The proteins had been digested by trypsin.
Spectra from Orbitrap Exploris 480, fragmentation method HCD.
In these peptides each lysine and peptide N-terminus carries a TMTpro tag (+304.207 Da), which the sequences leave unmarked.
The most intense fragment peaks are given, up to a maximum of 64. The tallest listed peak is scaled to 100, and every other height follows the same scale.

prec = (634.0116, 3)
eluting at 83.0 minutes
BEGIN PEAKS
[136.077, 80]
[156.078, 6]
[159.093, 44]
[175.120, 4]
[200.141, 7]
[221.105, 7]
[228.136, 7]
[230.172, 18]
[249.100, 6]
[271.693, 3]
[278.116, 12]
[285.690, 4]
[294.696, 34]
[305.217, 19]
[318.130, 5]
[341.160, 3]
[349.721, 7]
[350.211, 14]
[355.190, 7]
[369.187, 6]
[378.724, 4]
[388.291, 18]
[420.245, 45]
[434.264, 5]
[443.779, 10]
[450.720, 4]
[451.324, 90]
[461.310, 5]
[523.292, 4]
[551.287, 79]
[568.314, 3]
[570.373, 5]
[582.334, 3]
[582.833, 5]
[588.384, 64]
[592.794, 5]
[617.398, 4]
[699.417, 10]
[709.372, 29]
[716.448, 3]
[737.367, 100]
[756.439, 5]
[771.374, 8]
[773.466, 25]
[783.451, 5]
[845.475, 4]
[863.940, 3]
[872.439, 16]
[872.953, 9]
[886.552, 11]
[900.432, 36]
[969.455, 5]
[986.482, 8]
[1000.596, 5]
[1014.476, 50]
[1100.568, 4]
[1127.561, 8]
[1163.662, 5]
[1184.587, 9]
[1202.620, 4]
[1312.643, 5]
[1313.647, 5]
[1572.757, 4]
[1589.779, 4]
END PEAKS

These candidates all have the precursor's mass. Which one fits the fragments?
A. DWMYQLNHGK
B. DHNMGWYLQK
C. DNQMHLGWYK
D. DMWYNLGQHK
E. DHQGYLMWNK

Candidate D, DMWYNLGQHK.

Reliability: near certain, 99%
Fragment ions: 451.324 y1; 588.384 y2; 294.696 y2++; 716.448 y3; 773.466 y4; 886.552 y5; 443.779 y5++; 1000.596 y6; 1163.662 y7; 582.334 y7++; 420.245 b1; 551.287 b2; 737.367 b3; 900.432 b4; 1014.476 b5; 1127.561 b6; 1184.587 b7; 1312.643 b8; 570.373 y2-H2O; 699.417 y3-NH3; 350.211 y3-NH3++; 756.439 y4-NH3; 378.724 y4-NH3++; 523.292 a2; 709.372 a3; 872.439 a4; 986.482 a5; 200.141 int NL-CO; 228.136 int NL; 278.116 int YN; 318.130 int MW; 136.077 immonium Y; 159.093 immonium W; 305.217 tag ion; 1313.647 b8 iso1